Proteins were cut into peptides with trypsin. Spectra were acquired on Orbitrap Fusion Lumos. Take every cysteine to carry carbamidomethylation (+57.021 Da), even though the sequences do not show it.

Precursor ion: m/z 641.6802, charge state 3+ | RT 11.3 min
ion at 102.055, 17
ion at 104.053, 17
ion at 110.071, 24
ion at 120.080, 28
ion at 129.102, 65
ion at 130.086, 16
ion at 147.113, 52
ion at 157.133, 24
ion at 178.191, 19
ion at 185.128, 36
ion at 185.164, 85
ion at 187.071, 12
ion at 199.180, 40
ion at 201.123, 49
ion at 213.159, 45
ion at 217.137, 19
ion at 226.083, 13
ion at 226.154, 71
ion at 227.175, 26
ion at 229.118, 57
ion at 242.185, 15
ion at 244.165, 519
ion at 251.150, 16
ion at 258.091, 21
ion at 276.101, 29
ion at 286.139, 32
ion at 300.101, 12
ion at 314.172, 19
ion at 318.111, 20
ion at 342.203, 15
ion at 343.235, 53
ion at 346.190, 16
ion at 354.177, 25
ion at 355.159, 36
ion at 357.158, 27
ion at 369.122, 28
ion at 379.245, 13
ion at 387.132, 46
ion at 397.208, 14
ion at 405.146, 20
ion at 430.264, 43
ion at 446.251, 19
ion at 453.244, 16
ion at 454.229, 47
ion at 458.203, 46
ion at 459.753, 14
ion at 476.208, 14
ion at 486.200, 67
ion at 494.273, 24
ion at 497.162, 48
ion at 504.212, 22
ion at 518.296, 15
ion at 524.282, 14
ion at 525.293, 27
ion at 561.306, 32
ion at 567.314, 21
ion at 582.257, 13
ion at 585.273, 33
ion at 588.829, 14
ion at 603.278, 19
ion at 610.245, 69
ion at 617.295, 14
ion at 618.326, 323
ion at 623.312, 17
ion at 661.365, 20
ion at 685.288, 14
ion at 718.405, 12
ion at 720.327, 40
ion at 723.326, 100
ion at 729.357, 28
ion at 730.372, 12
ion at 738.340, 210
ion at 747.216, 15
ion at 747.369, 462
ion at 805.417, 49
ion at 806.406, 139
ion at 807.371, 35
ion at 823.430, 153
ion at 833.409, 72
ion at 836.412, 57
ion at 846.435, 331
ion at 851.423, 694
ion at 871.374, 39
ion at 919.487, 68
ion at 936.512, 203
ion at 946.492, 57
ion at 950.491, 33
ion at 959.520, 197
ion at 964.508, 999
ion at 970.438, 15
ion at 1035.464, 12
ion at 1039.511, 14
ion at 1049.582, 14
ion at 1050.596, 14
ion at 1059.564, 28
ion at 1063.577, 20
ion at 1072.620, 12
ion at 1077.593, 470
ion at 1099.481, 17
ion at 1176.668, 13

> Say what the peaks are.
b8: 964.51
b7: 851.42
y2: 244.17
b9: 1077.59
y7: 747.37
y8: 846.44
y6: 618.33
b6: 738.34
a8: 936.51
y9: 959.52
a7: 823.43
internal LV-28: 185.16
b7-18: 833.41
y2-18: 226.15
y1-18: 129.10
b8-18: 946.49
internal DL: 229.12
y3: 343.24
y1: 147.11
internal DL-28: 201.12
internal HDED: 497.16
internal LV: 213.16
y4: 430.26
internal LL-28: 199.18
b6-18: 720.33
y5: 561.31
internal VEG: 286.14
internal GMS: 276.10
y7-18: 729.36
internal LL: 227.18
Imm-H: 110.07
b4: 494.27
internal GMS-18: 258.09
internal EGM: 318.11
Imm-E: 102.06
b5: 623.31
Imm-M: 104.05
internal LH: 251.15
y1-17: 130.09
b2: 242.19
internal DLL: 342.20
b10^2: 588.83
b10: 1176.67
b3: 379.25
internal EGM-18: 300.10
internal EG: 187.07

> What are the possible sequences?
KLHDEDLLLVEGMSVPK
Conf.: 0.99